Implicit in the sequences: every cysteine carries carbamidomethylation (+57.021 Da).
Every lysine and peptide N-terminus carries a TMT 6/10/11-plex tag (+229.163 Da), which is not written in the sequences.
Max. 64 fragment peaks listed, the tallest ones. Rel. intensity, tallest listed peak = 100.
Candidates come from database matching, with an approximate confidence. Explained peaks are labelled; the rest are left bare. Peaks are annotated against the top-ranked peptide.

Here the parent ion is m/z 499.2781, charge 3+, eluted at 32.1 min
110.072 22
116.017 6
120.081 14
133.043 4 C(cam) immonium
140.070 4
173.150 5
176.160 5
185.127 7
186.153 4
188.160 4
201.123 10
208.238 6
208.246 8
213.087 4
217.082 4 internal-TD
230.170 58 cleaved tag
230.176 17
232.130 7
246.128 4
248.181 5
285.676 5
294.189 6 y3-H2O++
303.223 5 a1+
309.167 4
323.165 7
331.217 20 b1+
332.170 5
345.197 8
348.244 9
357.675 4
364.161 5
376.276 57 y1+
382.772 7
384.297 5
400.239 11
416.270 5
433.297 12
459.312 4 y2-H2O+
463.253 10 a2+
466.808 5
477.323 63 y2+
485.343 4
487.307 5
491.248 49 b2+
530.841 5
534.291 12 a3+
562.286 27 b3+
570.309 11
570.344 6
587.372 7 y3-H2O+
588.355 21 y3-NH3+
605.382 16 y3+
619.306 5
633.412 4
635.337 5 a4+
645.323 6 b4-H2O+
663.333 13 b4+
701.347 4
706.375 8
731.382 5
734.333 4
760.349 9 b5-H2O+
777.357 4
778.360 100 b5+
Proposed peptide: TCATDLQTK, probability 0.99
Calculated mass: 1494.8118 Da | Precursor mass error: +0.5 ppm | Explained intensity: 63% | Taxon: Homo sapiens | Neutral mass: 1494.812 Da | Order taken from the database: none

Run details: Taxon: Homo sapiens. Conditions of this sample: run type: fraction series; material: cells; fraction: 4. Proteolysis was carried out with trypsin. Instrument: Q Exactive HF; fragmentation: HCD.